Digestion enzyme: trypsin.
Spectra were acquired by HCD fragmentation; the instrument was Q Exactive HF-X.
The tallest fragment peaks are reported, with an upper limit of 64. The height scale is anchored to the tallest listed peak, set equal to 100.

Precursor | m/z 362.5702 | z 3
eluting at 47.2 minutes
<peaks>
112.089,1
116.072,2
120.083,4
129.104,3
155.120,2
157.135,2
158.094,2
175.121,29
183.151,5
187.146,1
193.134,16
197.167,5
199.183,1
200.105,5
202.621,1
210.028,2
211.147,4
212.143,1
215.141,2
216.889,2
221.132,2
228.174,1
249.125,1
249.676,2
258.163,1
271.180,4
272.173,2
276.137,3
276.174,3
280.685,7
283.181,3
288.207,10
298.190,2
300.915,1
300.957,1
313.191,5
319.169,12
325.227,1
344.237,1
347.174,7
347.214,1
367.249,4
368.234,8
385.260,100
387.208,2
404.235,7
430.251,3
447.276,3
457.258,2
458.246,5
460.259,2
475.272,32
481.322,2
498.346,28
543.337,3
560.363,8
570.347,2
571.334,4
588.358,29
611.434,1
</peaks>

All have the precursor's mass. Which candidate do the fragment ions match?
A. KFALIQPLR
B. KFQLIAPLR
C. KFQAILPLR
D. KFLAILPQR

Best fit: C
Count the b and y ions that match: 6 for A, 7 for B, 12 for C and 2 for D.

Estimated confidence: 99%
Explained peaks:
ion	m/z
Imm-R-NH3	112.089
Imm-F	120.083
y1-NH3	158.094
y1	175.121
int(LP-CO)	183.151
y3(2+)	193.134
int(QA)	200.105
b3(2+)	202.621
int(LP)	211.147
y4(2+)	249.676
b2-H2O	258.163
y2-NH3	271.180
int(FQ)	276.137
b2	276.174
y2	288.207
int(QAI)	313.191
int(FQA)	347.174
y3-H2O	367.249
y3-NH3	368.234
y3	385.260
b3-NH3	387.208
b3	404.235
a4	447.276
b4-H2O	457.258
b4-NH3	458.246
int(FQAI)	460.259
b4	475.272
y4-NH3	481.322
y4	498.346
a5	560.363
b5-H2O	570.347
b5-NH3	571.334
b5	588.358
y5	611.434